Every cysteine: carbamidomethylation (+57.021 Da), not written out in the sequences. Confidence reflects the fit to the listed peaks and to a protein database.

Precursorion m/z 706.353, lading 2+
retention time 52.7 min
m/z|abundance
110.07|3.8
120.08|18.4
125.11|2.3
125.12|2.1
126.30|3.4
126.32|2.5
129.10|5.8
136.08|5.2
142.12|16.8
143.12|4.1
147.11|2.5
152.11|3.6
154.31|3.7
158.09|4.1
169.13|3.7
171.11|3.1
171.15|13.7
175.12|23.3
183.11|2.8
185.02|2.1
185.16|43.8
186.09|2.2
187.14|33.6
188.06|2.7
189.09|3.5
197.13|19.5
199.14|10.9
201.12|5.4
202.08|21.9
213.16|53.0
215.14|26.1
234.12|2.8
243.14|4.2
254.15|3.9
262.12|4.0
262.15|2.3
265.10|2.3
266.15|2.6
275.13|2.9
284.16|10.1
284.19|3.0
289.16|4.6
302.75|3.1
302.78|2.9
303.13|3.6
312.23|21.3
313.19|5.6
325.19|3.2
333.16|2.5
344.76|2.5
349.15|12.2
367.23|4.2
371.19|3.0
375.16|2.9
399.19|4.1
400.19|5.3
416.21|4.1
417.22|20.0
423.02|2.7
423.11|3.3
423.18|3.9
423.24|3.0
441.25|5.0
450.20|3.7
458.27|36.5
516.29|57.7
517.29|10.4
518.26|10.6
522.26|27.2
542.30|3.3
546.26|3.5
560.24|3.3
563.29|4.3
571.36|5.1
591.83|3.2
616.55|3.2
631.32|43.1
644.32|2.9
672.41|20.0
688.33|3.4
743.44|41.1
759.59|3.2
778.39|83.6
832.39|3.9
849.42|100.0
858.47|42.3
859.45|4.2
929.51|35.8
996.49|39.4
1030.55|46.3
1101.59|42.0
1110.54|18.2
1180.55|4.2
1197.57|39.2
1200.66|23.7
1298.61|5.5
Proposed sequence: LTSNFAFDVQNR, probability 0.99
Modified residues: none
Cleavages seen: 11 of 11
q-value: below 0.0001
Residues the ladder does not order: none
Interpreted peaks:
849.42	y7+
778.39	y6+
516.29	y4+
631.32	y5+
996.49	y8+
1197.57	y10+
187.14	a2+
215.14	b2+
175.12	y1+
202.08	internal-SN
417.22	y3+
197.13	b2-H2O+
120.08	immonium F
1110.54	y9+
349.15	internal-SNF
284.16	b3-H2O+
1298.61	y11+
400.19	y3-NH3+
289.16	y2+
1180.55	y10-NH3+
416.21	b4+
399.19	b4-NH3+
158.09	y1-NH3+
262.12	internal-NF
450.20	internal-TSNF
303.13	internal-TSN
189.09	internal-TS
546.26	b5-NH3+
234.12	internal-NF-CO
333.16	internal-NFA
Looks chimeric with: LVVATADATLPVSR (2+), giving b2+ 213.16, y2+ 262.15, b3+ 312.23, y4+ 458.27, y5+ 571.36, y6+ 672.41, y7+ 743.44, y8+ 858.47, y9+ 929.51, y10+ 1030.55, y11+ 1101.59, y12+ 1200.66

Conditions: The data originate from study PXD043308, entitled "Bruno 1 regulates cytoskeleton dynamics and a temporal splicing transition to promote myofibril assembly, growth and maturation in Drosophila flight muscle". Species sampled: Drosophila melanogaster. Digestion protease: trypsin. Acquisition details: instrument Q Exactive HF, fragmentation HCD.